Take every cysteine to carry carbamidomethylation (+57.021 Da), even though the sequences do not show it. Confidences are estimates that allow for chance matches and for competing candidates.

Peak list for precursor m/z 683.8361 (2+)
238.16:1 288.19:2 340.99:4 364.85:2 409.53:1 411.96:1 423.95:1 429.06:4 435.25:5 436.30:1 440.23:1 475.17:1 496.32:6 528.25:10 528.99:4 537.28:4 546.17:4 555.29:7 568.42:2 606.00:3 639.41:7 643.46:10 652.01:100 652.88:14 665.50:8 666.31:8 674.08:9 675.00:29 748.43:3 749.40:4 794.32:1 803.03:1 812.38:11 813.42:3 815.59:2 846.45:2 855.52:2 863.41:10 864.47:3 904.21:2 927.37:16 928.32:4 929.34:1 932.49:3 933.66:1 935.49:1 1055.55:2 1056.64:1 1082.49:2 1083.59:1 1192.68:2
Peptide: (pyro)-QTVKDTM(ox)EFIR
Confidence: 99%
Mods: cyclisation to pyroglutamate on the N-terminus and oxidation on M7
Precursor mass error: -1.6 ppm
Intensity explained: 33%
Bonds covered: 5 of 10
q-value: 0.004
Taxon: Homo sapiens
Measured neutral mass: 1365.658 Da
Order not shown by the fragments: Q1-V3, T6-E8, I10-R11
Matched peaks: {"y2": 288.19, "y3": 435.25, "y3 isotope": 436.30, "y8^2+": 528.25, "b5-H2O": 537.28, "y4-H2O": 546.17, "b5": 555.29, "b6-NH3": 639.41, "parent-H2O^2+": 675.00, "y6": 812.38, "y6 isotope": 813.42, "y7": 927.37, "y7 isotope": 928.32, "b8": 932.49, "b8 isotope": 933.66, "y8": 1055.55, "y8 isotope": 1056.64}

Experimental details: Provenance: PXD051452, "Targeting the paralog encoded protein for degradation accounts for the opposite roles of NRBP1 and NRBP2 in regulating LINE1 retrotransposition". Organism(s): Homo sapiens. Conditions of this sample: strain: MCF-7; material: cells; extract: immunoprecipitate, in-gel trypsin digest. The peptides result from digestion with trypsin. MS2 resolution: low (0.5 m/z tolerance).